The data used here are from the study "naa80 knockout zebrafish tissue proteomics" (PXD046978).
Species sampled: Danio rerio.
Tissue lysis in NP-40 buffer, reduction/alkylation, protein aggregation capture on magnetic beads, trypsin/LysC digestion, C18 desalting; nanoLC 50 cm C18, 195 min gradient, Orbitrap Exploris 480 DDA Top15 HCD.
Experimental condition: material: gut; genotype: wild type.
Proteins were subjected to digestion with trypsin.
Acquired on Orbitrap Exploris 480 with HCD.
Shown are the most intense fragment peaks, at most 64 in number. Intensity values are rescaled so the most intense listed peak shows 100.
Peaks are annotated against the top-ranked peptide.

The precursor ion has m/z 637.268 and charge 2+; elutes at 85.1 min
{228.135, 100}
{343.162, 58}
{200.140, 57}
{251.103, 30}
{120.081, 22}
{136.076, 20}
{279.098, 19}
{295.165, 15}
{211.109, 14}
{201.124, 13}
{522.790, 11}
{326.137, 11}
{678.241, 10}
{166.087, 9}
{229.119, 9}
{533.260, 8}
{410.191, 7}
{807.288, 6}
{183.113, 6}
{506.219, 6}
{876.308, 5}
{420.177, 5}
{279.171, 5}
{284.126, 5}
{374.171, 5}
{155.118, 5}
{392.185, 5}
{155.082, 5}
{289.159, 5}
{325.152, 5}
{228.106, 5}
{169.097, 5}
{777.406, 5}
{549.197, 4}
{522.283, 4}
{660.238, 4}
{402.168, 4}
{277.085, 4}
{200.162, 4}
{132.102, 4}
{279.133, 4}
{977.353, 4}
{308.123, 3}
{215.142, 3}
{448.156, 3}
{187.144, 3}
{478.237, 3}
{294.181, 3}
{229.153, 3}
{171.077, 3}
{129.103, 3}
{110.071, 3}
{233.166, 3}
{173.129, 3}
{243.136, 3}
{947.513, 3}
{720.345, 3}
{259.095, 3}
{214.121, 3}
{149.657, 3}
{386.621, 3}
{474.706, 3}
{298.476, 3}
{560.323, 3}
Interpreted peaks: {"120.081": "imm F", "166.087": "y1", "277.085": "b2", "279.171": "y2", "549.197": "b5", "678.241": "b6", "807.288": "b7", "876.308": "b8-H2O", "977.353": "b9-H2O"}
Assignment: M(ox)EGNTEESTLF
How sure: highly likely, 90%
Elemental formula: C52H80N12O23S | Cleavages seen: 6 of 10 | Taxon: Danio rerio | Measured neutral mass: 1272.521 Da | Residues whose order the peaks leave open: M1-E2, G3-T5, S8-T9